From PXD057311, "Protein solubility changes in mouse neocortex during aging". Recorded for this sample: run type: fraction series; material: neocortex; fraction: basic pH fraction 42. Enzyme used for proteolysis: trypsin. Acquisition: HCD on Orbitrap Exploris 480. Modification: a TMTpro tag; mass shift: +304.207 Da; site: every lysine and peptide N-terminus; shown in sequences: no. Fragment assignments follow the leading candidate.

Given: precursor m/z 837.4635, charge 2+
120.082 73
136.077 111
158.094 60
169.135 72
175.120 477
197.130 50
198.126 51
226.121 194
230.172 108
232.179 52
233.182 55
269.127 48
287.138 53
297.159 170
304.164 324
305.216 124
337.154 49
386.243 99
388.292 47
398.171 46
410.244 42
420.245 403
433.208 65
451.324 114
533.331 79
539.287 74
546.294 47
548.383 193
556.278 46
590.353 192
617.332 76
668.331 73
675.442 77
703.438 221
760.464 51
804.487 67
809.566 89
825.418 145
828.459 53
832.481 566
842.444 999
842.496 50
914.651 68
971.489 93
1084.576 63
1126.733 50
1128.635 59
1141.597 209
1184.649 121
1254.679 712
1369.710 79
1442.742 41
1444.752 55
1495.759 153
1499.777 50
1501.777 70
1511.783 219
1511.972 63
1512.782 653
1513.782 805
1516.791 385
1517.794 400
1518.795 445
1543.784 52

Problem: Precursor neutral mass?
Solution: 1672.912 Da, which is the difference m/z − 1.00728 multiplied by 2.

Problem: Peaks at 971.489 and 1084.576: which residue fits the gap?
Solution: A difference of 113.087 is observed; it matches leucine or isoleucine (L/I), residue mass 113.084.

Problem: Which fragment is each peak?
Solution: 158.094 = y1-NH3, 175.120 = y1, 198.126 = internal PQ-CO, 226.121 = internal PQ, 287.138 = y2-NH3, 297.159 = internal PQA, 304.164 = y2, 305.216 = cleaved tag, 410.244 = internal PQAL, 420.245 = b1, 433.208 = y3, 533.331 = b2, 539.287 = internal PQALE, 546.294 = y4, 590.353 = b3, 617.332 = y5, 668.331 = internal PQALEE, 675.442 = a4, 703.438 = b4, 804.487 = a5, 825.418 = y7-NH3, 828.459 = p-H2O²⁺, 832.481 = b5, 842.444 = y7, 971.489 = y8, 1084.576 = y9, 1128.635 = b8, 1141.597 = y10, 1254.679 = y11

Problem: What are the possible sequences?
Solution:
#1 DLGLEPQALEER [near certain]

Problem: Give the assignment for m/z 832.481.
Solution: The signal at m/z 832.481 corresponds to b5, namely the first 5 residues (DLGLE), charge 1+.

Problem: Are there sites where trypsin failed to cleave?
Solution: No.

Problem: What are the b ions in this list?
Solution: b1, b2, b3, b4, b5 and b8.

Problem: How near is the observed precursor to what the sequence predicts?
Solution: Error +10.0 ppm vs. calculated m/z 837.4551.